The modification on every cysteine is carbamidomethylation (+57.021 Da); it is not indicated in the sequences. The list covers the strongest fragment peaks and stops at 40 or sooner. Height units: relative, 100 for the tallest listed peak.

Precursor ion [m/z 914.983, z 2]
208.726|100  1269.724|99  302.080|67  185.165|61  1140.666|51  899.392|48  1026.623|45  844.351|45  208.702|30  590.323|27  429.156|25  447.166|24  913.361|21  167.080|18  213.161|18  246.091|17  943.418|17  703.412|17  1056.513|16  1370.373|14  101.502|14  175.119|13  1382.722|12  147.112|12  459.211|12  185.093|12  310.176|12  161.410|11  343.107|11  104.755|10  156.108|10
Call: MNNSIENIPILSSQLR
Confidence: 99%
Also possible: none
Mods: none; Formula: C77H133N23O26S; Calculated mass: 1827.9513 Da; Matched intensity: 42%; Bond coverage: 8 of 15; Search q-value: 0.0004; Source protein: Hydrolase (BSQ49_07140, A0A3Q8CT07); Residues: 1-16; Precursor neutral mass: 1827.951 Da; Order taken from the database: M1-N2, N3-S4, I8-I10, S12-L15
Annotated peaks: y_11 at 1269.724; y_10 at 1140.666; b_8-NH3 at 899.392; y_9 at 1026.623; y_5 at 590.323; b_4-H2O at 429.156; b_4 at 447.166; b_2 at 246.091; y_6 at 703.412; y_1 at 175.119; b_3-NH3 at 343.107

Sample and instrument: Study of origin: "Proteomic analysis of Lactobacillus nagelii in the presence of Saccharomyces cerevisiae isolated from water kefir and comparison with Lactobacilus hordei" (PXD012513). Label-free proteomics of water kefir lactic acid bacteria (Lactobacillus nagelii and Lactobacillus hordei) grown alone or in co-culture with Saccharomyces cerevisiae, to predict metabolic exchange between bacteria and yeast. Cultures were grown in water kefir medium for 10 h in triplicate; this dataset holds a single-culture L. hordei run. Recorded for this sample: organism: Liquorilactobacillus hordei; strain: TMW 1.1822; material: whole culture cells; treatment: none (single culture); time: 10 hour; medium: water kefir medium. Protease for the digest: trypsin. Spectra from Q Exactive HF, fragmentation method HCD.